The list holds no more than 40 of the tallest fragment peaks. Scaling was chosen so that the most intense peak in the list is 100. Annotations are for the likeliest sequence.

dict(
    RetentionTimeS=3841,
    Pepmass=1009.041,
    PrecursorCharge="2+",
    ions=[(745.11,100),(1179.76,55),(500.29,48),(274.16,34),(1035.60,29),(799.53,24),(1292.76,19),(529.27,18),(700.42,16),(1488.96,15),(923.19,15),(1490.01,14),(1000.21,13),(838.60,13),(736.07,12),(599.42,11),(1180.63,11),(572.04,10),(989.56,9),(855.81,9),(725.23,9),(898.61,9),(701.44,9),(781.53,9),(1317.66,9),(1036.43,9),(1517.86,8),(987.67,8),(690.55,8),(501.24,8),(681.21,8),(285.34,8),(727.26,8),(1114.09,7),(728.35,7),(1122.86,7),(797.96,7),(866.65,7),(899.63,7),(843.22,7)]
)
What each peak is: 274.16 y2 +VR; 500.29 y4 +PE; 599.42 y5 +V; 700.42 y6 +T; 799.53 y7 +V; 898.61 y8 +V; 1035.60 y9 +H; 1179.76 y11 +GS; 1292.76 y12 +L; 1488.96 y14 +PV; 745.11 y14++; 866.65 y16++ +QD; 923.19 y17++ +I; 529.27 b5; 725.23 b7 +PV; 838.60 b8 +L; 1317.66 b13; 1517.86 b15 +TV; 781.53 y7-H2O; 736.07 y14-H2O++; 1000.21 precursor-H2O++; 701.44 y6 isotope; 1036.43 y9 isotope; 1180.63 y11 isotope; 1490.01 y14 isotope
Candidate sequences: {"GDIQDPVLGSHVVTVPEVR": "confident, 99%"}
Calculated monoisotopic mass: 2016.0640 Da; Matched intensity: 81%; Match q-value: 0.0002

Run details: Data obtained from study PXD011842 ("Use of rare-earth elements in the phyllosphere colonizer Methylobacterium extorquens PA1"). Species sampled: Methylorubrum extorquens PA1. Sample conditions: strain: PA1; material: bacterial cells. The peptides come from proteins digested with trypsin. Data were collected with HCD fragmentation on Orbitrap Fusion. The fragment scans are low resolution (about ±0.5 m/z).